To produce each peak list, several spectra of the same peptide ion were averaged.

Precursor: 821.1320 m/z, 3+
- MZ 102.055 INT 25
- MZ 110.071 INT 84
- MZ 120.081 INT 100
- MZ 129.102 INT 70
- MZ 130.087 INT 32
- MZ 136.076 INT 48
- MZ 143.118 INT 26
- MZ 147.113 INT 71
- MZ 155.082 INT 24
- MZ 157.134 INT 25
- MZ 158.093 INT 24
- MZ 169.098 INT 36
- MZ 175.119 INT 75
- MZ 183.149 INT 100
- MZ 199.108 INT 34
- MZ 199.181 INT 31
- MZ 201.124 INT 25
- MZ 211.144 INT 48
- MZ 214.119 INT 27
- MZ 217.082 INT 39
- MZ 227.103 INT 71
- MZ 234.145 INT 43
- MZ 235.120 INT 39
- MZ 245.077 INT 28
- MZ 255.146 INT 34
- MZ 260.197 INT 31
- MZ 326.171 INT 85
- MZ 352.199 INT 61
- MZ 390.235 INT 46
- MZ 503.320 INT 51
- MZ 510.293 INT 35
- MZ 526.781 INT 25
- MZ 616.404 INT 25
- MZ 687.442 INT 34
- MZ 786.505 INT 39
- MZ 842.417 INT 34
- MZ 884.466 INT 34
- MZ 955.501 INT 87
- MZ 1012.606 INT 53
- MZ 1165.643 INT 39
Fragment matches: 147.11 (y1), 234.15 (y2), 390.24 (y4), 503.32 (y5), 616.40 (y6), 687.44 (y7), 786.51 (y8), 1012.61 (y10), 884.47 (b9), 955.50 (b10), 526.78 (b11^2), 1165.64 (b12), 129.10 (y1-H2O), 130.09 (y1-NH3), 143.12 (a2), 169.10 (internal-AP), 183.15 (internal-PI-CO), 199.11 (internal-PE-CO), 211.14 (internal-PI), 214.12 (internal-VN), 227.10 (internal-PE), 326.17 (internal-PEV), 510.29 (internal-PEVAI), 102.06 (imm E), 110.07 (imm H), 120.08 (imm F)
Interpretation: IGGLGTTHFAPIVNAPEVAILGVSK
Match probability: 99%
Mods: none
Formula: C113H185N29O32
Matched intensity: 72%
Backbone bonds with an ion: 12 of 24
Protein match: Dihydrolipoyllysine-residue acetyltransferase component of pyruvate dehydrogenase complex (aceF, P06959)
Protein positions: 553-577
Species: Escherichia coli

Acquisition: This sample is of Escherichia coli origin. For these spectra the fragmentation method was HCD.